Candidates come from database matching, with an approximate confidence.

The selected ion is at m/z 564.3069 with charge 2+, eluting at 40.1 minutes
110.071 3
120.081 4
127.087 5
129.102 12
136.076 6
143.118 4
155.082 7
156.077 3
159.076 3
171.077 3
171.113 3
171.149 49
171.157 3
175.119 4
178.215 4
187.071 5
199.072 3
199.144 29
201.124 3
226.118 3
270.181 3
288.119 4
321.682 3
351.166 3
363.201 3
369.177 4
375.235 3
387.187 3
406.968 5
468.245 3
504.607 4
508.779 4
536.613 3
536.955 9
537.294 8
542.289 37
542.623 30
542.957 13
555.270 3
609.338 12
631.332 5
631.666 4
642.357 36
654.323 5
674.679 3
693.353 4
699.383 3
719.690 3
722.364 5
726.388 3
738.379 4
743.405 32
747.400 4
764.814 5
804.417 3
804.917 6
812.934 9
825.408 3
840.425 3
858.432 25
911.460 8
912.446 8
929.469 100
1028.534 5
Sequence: VVADTPELQR (prob. 0.99)
Modified residues: none
Formula: C48H82N14O17
Calculated mass: 1126.5982 Da
Precursor error: +0.9 ppm
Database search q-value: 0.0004
Observed mass: 1126.599 Da
Residues whose order the peaks leave open: P6-Q9
Fragment matches: {"VA-CO internal": 143.118, "AD-CO internal": 159.076, "VA internal": 171.113, "a2": 171.149, "y1": 175.119, "AD internal": 187.071, "b2": 199.144, "b3": 270.181, "ADT internal": 288.119, "y5 2+": 321.682, "y6-H2O 2+": 363.201, "VADT internal": 387.187, "b5-H2O": 468.245, "y5": 642.357, "y6": 743.405, "y7-H2O": 840.425, "y7": 858.432, "y8-H2O": 911.460, "y8-NH3": 912.446, "y8": 929.469, "y9": 1028.534}

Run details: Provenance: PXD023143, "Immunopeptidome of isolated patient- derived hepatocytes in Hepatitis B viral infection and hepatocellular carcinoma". Sample from Homo sapiens. Recorded for this sample: extract: HLA-I bound peptides (immunoprecipitation). Prep note: protease digestion skipped. For these measurements the instrument was Orbitrap Fusion Lumos and fragmentation was done by HCD.